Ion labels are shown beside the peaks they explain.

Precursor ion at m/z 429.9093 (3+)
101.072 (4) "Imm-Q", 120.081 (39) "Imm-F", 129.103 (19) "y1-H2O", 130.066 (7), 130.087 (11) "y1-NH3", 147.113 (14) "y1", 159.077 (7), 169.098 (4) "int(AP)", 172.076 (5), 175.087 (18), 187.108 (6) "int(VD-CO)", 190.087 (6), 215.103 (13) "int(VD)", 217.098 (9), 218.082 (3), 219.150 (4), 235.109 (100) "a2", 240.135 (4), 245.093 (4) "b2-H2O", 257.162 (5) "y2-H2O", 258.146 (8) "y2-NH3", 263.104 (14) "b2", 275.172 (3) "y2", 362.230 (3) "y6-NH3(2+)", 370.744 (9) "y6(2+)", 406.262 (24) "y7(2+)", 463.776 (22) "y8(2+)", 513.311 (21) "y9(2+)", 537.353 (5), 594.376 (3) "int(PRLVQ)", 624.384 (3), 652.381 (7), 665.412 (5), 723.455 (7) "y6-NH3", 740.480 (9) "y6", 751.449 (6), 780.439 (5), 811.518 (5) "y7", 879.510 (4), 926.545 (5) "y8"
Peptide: DFVDAPRLVQK (confident, 99%)
Modifications: none | Intensity explained: 78% | From protein: Phosphatidylinositol-3-phosphatase SAC1 (SACM1L, Q9NTJ5) | Residues: 573-583 | Protein's organism: Homo sapiens | Measured neutral mass: 1286.706 Da | Stretches of unproven order: D1-F2, P6-V9

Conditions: Taxonomy: Homo sapiens. Experimental condition: method: Q Exactive, LC-MS/MS. The protease here was trypsin. Frag. method: HCD.